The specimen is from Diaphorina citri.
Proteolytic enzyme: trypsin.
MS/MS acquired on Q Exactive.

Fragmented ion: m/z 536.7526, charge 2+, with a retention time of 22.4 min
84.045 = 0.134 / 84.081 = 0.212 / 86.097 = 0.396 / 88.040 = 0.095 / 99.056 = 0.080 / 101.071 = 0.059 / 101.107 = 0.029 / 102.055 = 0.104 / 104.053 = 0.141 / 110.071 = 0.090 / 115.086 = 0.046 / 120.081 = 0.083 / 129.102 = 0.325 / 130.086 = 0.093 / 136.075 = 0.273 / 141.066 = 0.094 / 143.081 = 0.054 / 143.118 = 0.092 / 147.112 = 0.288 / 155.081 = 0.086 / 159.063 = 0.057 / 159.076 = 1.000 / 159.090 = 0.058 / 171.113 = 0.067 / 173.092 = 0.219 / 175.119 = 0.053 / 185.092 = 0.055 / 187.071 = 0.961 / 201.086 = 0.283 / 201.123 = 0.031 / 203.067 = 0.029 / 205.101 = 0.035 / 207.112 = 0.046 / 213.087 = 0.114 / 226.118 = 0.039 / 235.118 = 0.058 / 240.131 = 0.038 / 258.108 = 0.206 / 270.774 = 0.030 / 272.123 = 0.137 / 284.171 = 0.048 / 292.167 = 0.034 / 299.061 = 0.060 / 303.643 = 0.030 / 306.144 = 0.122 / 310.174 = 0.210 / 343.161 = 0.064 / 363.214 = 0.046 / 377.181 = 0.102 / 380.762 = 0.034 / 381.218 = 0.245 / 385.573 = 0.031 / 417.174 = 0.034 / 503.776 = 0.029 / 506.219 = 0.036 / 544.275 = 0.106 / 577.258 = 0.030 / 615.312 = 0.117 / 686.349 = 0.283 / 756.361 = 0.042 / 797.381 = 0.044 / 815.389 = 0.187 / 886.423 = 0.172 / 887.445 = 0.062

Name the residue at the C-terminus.
The residue is lysine (K).

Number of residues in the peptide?
Residues: 10.

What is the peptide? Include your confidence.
{"DAAEAAYAYK": "99%"}

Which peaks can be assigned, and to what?
159.076: a2, 187.071: b2, 129.102: y1-H2O, 147.112: y1, 201.086: int(AE), 686.349: y6, 136.075: imm Y, 173.092: int(AE-CO), 84.081: imm K-NH3, 310.174: y2, 258.108: b3, 815.389: y7, 886.423: y8, 272.123: int(AAE), 84.045: imm E-H2O, 306.144: int(AAY), 615.312: y5, 544.275: y4, 102.055: imm E, 377.181: int(AAYA), 88.040: a1, 130.086: y1-NH3, 343.161: int(AAEA), 143.081: int(AA), 115.086: int(AA-CO), 797.381: y7-H2O, 292.167: y2-H2O, 101.107: imm K

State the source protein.
Cuticle protein 12.5-like isoform X1 (LOC103514025, A0A1S3D9B9), residues 100 to 109.